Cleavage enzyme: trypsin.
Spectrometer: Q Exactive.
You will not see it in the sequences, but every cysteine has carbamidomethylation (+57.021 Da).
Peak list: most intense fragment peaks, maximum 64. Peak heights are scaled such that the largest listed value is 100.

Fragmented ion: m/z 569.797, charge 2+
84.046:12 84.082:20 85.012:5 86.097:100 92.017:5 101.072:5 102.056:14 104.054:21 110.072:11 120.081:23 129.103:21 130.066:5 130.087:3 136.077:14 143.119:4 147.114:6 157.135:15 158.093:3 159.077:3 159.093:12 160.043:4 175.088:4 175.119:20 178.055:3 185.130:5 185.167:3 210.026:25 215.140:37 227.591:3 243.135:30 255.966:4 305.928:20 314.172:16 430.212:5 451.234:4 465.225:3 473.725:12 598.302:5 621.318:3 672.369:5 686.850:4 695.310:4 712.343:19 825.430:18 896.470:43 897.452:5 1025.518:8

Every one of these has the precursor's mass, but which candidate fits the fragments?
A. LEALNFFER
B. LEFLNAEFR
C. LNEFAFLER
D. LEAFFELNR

(A)
Match counts for b and y ions: 9 for A, 5 for B, 2 for C and 6 for D.

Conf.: firm
Assigned peaks:
m/z 84.046: E-H2O immonium
m/z 86.097: L/I immonium
m/z 102.056: E immonium
m/z 120.081: F immonium
m/z 157.135: int AL-CO
m/z 158.093: y1-NH3
m/z 175.119: y1
m/z 185.130: int AL
m/z 215.140: a2
m/z 243.135: b2
m/z 314.172: b3
m/z 451.234: y3
m/z 598.302: y4
m/z 695.310: y5-NH3
m/z 712.343: y5
m/z 825.430: y6
m/z 896.470: y7
m/z 1025.518: y8